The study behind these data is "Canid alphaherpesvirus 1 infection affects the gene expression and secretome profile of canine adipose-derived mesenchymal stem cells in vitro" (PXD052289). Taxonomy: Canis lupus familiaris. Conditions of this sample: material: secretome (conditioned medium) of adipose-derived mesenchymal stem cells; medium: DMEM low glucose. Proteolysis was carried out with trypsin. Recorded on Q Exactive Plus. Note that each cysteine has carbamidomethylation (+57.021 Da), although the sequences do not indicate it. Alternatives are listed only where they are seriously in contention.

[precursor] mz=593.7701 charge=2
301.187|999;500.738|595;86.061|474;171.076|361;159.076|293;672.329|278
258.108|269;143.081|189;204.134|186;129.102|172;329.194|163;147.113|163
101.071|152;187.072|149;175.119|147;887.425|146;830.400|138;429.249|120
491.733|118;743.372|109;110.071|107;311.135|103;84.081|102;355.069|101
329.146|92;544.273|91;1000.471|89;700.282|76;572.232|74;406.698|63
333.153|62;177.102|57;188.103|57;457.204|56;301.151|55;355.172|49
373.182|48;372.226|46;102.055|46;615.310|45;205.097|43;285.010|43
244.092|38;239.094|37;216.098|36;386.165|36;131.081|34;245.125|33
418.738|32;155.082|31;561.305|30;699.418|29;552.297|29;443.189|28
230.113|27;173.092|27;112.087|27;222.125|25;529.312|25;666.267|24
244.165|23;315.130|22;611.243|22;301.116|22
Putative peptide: GEP[Oxidation]GSAGADGAPGK
Est. probability: 90%
Formula: C47H75N15O21; Calculated monoisotopic mass: 1185.5262 Da; Cleavages seen: 12 of 13; Source protein: Collagen type III alpha 1 chain (COL3A1, A0A8C0MYN9); Location: 744-757; Neutral mass: 1185.526 Da; Stretches of unproven order: G1-E2
Fragment annotation:
* 84.081 = immonium K-NH3
* 102.055 = immonium E
* 129.102 = y1-H2O
* 143.081 = int(P[Oxidation]G-CO)
* 147.113 = y1
* 155.082 = int(PG)
* 159.076 = a2
* 171.076 = int(P[Oxidation]G)
* 187.072 = b2
* 204.134 = y2
* 216.098 = int(GSA)
* 244.092 = int(GAD)
* 258.108 = int(P[Oxidation]GS)
* 301.116 = int(GADG)
* 301.187 = y3
* 315.130 = int(AGAD)
* 329.146 = int(P[Oxidation]GSA)
* 372.226 = y4
* 386.165 = int(P[Oxidation]GSAG)
* 406.698 = y10-H2O 2+
* 429.249 = y5
* 457.204 = int(P[Oxidation]GSAGA)
* 491.733 = y12-H2O 2+
* 500.738 = y12 2+
* 544.273 = y6
* 572.232 = b7
* 615.310 = y7
* 672.329 = y8
* 743.372 = y9
* 830.400 = y10
* 887.425 = y11
* 1000.471 = y12